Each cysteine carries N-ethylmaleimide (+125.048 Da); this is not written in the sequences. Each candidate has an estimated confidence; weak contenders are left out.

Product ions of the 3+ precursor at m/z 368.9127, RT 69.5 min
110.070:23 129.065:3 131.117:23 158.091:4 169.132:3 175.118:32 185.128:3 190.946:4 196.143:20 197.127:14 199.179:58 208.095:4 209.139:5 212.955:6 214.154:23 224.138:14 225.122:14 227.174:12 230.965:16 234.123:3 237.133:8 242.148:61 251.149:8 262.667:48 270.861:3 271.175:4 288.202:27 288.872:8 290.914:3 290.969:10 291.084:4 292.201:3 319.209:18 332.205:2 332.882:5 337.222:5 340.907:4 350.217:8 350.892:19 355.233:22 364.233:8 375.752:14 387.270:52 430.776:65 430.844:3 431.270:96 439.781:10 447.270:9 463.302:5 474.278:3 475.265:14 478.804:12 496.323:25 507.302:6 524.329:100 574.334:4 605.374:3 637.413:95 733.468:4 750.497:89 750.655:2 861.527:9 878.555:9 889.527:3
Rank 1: ILQLLHVLR
Confidence in the match: firm, 99%
Other candidates: none found
Molecular formula: C52H93N15O11
Calculated monoisotopic mass: 1103.7179 Da
Share of listed intensity explained: 74%
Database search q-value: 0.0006
Observed mass: 1103.716 Da
Assigned peaks:
110.070 imm H
158.091 y1-NH3+
175.118 y1+
199.179 a2+
209.139 int(HV-CO)
214.154 int(LQ-CO)
227.174 b2+
237.133 int(HV)
242.148 int(LQ)
251.149 int(LH)
262.667 y4++
271.175 y2-NH3+
288.202 y2+
319.209 y5++
337.222 b3-H2O+
350.217 int(LHV)
355.233 b3+
364.233 int(LLH)
375.752 y6++
387.270 y3+
431.270 y7-NH3++
439.781 y7++
463.302 int(LLHV)
496.323 y8++
507.302 y4-NH3+
524.329 y4+
637.413 y5+
733.468 y6-NH3+
750.497 y6+
861.527 y7-NH3+
878.555 y7+

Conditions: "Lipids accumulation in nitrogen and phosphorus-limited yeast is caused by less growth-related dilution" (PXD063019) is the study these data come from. The study covers Yarrowia lipolytica and Rhodotorula toruloides. Conditions of this sample: strain: IFO0880; material: cells; method: label-free data-dependent acquisition, Orbitrap Fusion Lumos. Protease: trypsin. The data were collected using HCD fragmentation.